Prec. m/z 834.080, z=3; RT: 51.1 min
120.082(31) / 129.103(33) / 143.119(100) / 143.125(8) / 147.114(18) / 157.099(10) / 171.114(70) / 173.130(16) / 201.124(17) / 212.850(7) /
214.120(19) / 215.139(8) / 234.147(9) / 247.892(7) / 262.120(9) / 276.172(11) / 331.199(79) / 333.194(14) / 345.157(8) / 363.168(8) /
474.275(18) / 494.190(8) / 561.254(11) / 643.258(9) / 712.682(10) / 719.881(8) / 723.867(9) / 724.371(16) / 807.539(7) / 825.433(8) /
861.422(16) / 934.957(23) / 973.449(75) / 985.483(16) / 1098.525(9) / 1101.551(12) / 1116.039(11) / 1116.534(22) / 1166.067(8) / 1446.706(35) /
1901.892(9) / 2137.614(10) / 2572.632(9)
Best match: AVVGGFTFSSTPTFKPVTDDDPSK
Probability: 99%
Monoisotopic mass: 2499.2169 Da | Share of listed intensity explained: 81% | Backbone bonds with an ion: 12 of 23 | Protein match: E3 SUMO-protein ligase RanBP2-like (LOC113492734, A0A7E5VD10)
Fragment matches: imm(F) (120.082) | y1-H2O (129.103) | a2 (143.119) | y1 (147.114) | y3-H2O 2+ (157.099) | b2 (171.114) | internal-VT-CO (173.130) | internal-VT (201.124) | internal-VGG (214.120) | y2 (234.147) | internal-GGF (262.120) | internal-FK (276.172) | y3 (331.199) | internal-GGFT (363.168) | internal-PTFK (474.275) | y5 (561.254) | internal-PVTDDD (643.258) | y13 2+ (723.867) | y16 2+ (861.422) | y17 2+ (934.957) | y9 (973.449) | y18 2+ (985.483) | y10 (1101.551) | y21 2+ (1116.039) | y21 2+ isotope (1116.534) | y13 (1446.706)

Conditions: The sample is from Trichoplusia ni. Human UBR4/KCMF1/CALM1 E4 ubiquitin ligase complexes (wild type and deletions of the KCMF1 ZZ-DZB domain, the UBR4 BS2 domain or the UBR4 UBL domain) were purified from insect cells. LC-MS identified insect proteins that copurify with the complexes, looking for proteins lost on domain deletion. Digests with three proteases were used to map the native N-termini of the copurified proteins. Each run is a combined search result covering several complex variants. Sample conditions: strain: High Five cells; material: purified recombinant human UBR4/KCMF1/CALM1 complex with copurified insect proteins; extract: HisTrap affinity and size-exclusion purification. Protein cleavage by trypsin. Peptides were fragmented with HCD and the spectra were recorded on Orbitrap Exploris 480.